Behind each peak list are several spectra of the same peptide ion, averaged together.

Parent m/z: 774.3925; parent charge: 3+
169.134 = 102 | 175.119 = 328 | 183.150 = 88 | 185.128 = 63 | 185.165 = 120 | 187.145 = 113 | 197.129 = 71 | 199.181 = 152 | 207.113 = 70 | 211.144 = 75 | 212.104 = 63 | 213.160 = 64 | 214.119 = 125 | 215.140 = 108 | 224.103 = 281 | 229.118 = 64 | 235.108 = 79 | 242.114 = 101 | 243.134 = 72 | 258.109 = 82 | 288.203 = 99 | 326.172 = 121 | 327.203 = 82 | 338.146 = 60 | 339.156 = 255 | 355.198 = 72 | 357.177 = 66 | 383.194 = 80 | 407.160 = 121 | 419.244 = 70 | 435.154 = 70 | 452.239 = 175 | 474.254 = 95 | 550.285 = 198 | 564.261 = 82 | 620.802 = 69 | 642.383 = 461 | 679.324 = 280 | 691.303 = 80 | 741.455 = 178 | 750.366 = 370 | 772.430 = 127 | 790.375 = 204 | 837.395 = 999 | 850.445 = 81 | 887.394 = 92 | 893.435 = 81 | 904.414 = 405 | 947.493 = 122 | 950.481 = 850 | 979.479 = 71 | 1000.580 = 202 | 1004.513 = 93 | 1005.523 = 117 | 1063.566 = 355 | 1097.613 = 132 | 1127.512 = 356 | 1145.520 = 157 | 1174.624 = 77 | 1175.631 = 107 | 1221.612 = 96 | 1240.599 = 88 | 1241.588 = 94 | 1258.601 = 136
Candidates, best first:
1. YAGQDK(fo)VNPGSIILSAEMMLR | probable
2. (fo)-YAGQDKVNPGSIILSAEMMLR | outside chance
Modified residues: formylation on K6; Theoretical neutral mass: 2320.1555 Da; Matched intensity: 59%; Protein's organism: Escherichia coli
Peak annotations for the leading candidate:
- y_1, 175.119
- a_2, 207.113
- NP internal, 212.104
- VN internal, 214.119
- PGS-H2O internal, 224.103
- b_2, 235.108
- PGS internal, 242.114
- y_2, 288.203
- PGSI internal, 355.198
- y_3, 419.244
- y_4, 550.285
- b_11-H2O^2, 564.261
- b_12-H2O^2, 620.802
- y_5, 679.324
- b_6, 691.303
- y_6, 750.366
- b_7, 790.375
- y_7, 837.395
- b_8-NH3, 887.394
- b_8, 904.414
- y_8, 950.481
- y_9, 1063.566
- b_11-H2O, 1127.512
- b_11, 1145.520
- b_12-H2O, 1240.599
- b_12-NH3, 1241.588
- b_12, 1258.601

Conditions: Sample origin: Escherichia coli. Frag. method: HCD.